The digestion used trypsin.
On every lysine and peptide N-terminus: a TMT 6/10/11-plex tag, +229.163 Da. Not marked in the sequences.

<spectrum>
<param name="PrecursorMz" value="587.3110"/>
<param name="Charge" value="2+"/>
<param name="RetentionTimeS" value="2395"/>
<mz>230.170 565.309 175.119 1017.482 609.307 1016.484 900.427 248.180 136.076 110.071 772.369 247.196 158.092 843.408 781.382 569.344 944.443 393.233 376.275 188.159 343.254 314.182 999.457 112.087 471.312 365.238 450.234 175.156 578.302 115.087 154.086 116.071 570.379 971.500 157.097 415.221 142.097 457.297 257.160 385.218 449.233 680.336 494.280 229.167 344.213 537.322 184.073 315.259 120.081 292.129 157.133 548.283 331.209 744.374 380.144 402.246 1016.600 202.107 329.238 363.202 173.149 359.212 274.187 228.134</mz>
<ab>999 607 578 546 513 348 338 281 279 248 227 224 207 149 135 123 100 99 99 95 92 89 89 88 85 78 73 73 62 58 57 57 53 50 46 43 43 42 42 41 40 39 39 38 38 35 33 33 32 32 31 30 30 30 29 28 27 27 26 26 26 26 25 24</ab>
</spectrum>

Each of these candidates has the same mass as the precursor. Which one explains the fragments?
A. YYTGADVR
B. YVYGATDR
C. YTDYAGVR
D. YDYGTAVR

C, YTDYAGVR.

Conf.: 0.99
Fragment ions:
- 175.119: y1
- 274.187: y2
- 331.209: y3
- 402.246: y4
- 565.309: y5
- 680.336: y6
- 781.382: y7
- 393.233: b1
- 494.280: b2
- 609.307: b3
- 772.369: b4
- 843.408: b5
- 900.427: b6
- 158.092: y1-NH3
- 257.160: y2-NH3
- 314.182: y3-NH3
- 385.218: y4-NH3
- 548.283: y5-NH3
- 365.238: a1
- 744.374: a4
- 578.302: precursor-H2O(2+)
- 157.097: int GV
- 228.134: int AGV
- 292.129: int YAG
- 380.144: int TDY
- 112.087: imm(R-NH3)
- 136.076: imm(Y)
- 230.170: tag ion